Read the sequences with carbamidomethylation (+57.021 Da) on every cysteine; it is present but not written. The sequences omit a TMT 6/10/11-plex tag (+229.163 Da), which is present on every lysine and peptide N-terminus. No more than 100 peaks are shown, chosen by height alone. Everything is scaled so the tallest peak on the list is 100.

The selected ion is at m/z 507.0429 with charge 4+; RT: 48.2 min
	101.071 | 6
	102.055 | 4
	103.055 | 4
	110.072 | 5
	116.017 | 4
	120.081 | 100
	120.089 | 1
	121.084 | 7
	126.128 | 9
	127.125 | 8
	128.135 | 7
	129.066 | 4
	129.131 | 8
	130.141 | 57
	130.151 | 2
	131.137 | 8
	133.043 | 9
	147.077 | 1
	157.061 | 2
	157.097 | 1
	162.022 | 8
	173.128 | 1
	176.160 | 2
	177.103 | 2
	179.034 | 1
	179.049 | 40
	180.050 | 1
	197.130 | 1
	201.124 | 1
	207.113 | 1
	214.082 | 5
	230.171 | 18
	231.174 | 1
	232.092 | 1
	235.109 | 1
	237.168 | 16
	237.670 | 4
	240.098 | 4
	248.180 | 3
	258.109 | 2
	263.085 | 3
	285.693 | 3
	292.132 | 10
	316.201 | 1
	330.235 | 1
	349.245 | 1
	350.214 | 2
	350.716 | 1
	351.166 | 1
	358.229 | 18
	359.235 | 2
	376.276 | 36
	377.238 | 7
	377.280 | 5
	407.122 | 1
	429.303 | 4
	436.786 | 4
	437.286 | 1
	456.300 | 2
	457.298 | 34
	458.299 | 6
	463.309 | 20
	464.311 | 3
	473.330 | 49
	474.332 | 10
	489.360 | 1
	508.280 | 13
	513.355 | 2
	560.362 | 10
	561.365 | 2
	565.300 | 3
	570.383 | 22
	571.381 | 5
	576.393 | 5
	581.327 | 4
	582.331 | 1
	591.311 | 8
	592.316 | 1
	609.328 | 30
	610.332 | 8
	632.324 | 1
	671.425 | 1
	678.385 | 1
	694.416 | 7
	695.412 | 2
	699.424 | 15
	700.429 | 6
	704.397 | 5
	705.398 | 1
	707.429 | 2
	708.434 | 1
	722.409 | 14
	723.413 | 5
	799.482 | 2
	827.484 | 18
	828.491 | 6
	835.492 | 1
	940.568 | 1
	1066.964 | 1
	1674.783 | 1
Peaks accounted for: y1+ (376.276), y2+ (473.330), y2++ (237.168), y3+ (560.362), y4+ (707.429), b1+ (358.229), b2+ (457.298), b3+ (570.383), b4+ (699.424), b5+ (827.484), b6+ (940.568), y2-NH3+ (456.300), a1+ (330.235), a2+ (429.303), a4+ (671.425), internal-LS-CO (173.128), internal-LS (201.124), internal-FS-CO (207.113), internal-SSG-H2O (214.082), internal-SSG (232.092), internal-FS (235.109), internal-EQ-H2O (240.098), internal-EQ (258.109), internal-SGF (292.132), imm. Q (101.071), imm. E (102.055), imm. F (120.081), whole tag (230.171), reporter ion (126.128), reporter ion (127.125), reporter ion (128.135), reporter ion (129.131), reporter ion (130.141), reporter ion (131.137), imm. F 13C (121.084), whole tag 13C (231.174), y2++ 13C (237.670), b1+ 13C (359.235), y1+ 13C (377.280), b2+ 13C (458.299), y2+ 13C (474.332), y3+ 13C (561.365), b3+ 13C (571.381), b4+ 13C (700.429), y4+ 13C (708.434), b5+ 13C (828.491)
Peptide matches: {"QVIEQLSSGFFSPK": "99%"}
Elemental formula: C88[13C]8H151N19[15N]2O26
Monoisotopic mass: 2024.1348 Da
Precursor error: +3.8 ppm
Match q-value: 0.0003
Protein: Glycogen phosphorylase, muscle form (PYGM, P11217)
Observed mass: 2024.142 Da
Residues whose order the peaks leave open: S7-F10

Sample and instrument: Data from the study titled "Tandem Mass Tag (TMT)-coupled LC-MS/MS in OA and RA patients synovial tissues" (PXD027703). The specimen is from Homo sapiens. Peptides were produced with trypsin as the protease. MS/MS on Q Exactive, fragmentation by HCD.